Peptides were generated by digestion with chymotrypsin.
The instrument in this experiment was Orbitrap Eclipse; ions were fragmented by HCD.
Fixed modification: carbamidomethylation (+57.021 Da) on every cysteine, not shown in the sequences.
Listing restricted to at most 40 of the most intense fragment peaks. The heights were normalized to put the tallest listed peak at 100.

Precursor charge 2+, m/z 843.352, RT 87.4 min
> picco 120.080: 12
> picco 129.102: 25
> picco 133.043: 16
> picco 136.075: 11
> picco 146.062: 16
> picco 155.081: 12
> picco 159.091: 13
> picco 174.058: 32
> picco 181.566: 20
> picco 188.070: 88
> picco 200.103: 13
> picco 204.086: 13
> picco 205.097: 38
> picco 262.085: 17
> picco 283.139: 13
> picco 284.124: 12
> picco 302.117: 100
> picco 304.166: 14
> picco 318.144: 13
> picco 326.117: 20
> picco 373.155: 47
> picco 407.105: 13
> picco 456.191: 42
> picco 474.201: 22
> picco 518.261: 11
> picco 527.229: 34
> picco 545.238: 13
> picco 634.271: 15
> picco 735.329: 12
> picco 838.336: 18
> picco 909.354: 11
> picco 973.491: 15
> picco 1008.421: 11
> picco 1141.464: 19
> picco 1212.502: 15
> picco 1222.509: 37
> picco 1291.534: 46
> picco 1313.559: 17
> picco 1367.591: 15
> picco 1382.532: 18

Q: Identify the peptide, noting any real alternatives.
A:
* [Acetyl]-MQATADSTKMDCVW: 0.99

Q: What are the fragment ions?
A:
205.097,y1+
304.166,y2+
1141.464,y9+
1212.502,y10+
1313.559,y11+
174.058,b1+
302.117,b2+
373.155,b3+
474.201,b4+
545.238,b5+
1222.509,b11+
1382.532,b12+
1008.421,y8-H2O+
456.191,b4-H2O+
527.229,b5-H2O+
146.062,a1+
200.103,QA internal
407.105,MDC internal
133.043,immonium C(cam)
159.091,immonium W